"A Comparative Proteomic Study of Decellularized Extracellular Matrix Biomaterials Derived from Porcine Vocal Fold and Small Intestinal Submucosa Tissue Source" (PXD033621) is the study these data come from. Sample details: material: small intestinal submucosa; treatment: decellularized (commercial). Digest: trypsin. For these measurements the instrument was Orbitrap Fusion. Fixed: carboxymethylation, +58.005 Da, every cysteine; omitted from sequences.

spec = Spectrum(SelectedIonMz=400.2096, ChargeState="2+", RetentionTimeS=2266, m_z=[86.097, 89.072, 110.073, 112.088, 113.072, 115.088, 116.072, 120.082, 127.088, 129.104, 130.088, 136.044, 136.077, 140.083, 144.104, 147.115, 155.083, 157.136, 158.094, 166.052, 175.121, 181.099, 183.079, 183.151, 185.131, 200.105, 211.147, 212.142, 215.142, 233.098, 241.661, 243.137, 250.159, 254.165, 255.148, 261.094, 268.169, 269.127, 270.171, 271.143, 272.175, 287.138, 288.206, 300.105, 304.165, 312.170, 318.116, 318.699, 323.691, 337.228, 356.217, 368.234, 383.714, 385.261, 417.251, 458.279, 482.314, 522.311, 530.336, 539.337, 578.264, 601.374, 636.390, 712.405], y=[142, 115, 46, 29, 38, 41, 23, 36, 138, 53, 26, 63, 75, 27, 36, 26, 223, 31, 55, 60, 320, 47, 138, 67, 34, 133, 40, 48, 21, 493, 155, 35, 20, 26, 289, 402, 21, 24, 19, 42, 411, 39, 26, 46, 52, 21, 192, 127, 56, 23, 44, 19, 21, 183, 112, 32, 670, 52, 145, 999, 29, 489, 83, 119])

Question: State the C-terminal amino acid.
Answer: R (arginine).

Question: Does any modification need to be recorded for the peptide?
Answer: Yes. The peptide carries the following: dioxidation on M1.

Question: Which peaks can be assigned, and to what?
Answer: 175.121 is y1; 272.175 is y2; 385.261 is y3; 482.314 is y4; 241.661 is y4^2; 539.337 is y5; 270.171 is y5^2; 636.390 is y6; 318.699 is y6^2; 261.094 is b2; 318.116 is b3; 158.094 is y1-17; 254.165 is y2-18; 255.148 is y2-17; 368.234 is y3-17; 522.311 is y5-17; 300.105 is b3-18; 136.044 is a1; 233.098 is a2; 127.088 is int(PG-28); 155.083 is int(PG); 183.151 is int(PL-28); 211.147 is int(PL); 268.169 is int(GPL); 86.097 is L/I immonium; 112.088 is R-17 immonium

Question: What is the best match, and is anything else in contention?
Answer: M[Dioxidation]PGPLPR (confidence 0.90)

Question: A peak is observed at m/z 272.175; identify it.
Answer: m/z 272.175 is labelled y2, which refers to the last 2 residues (PR), charge 1+.

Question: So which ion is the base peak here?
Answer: The peak at m/z 539.337 belongs to y5, i.e. the last 5 residues (GPLPR), charge 1+.

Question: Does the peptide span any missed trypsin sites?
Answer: None present.